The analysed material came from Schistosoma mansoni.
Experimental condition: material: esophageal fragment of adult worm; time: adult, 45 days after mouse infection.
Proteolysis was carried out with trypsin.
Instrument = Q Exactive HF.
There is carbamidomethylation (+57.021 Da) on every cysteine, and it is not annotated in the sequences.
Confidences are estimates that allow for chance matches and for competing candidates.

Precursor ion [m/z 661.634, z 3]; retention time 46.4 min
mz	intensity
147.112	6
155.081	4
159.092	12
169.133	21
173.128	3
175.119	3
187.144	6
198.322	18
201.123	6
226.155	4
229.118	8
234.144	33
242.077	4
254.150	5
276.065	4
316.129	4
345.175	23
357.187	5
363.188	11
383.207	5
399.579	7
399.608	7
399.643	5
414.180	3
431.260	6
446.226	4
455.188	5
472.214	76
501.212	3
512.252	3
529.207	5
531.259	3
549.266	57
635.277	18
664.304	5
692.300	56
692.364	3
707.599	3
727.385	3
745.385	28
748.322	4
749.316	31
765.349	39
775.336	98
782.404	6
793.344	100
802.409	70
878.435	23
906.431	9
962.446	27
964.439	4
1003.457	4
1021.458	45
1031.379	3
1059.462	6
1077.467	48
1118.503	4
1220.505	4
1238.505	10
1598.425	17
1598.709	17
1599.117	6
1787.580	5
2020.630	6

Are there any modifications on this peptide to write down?
No, nothing to report.

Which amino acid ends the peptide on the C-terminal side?
Lysine, i.e. K.

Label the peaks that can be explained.
147.112 y1
155.081 int. GP
159.092 imm. W
201.123 int. ID-CO
229.118 int. ID
234.144 y2
254.150 int. GPV
276.065 int. DC
316.129 int. WE
345.175 y3-H2O
357.187 b3
363.188 y3
383.207 int. PVW
414.180 int. CGPV
455.188 b4-NH3
472.214 b4
512.252 int. PVWE
531.259 y4-H2O
549.266 y4
635.277 b5
664.304 a6
692.300 b6
745.385 y6
765.349 a7
775.336 b7-H2O
793.344 b7
802.409 y7
878.435 a8
906.431 b8
962.446 y8
1021.458 b9
1059.462 y9-H2O
1077.467 y9
1220.505 b11-H2O
1238.505 b11

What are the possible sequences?
RAEDYGTIDCGPVWESK (prob. 0.99)

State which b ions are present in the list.
b3, b4, b5, b6, b7, b8, b9 and b11.

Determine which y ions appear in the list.
y1, y2, y3, y4, y6, y7, y8 and y9.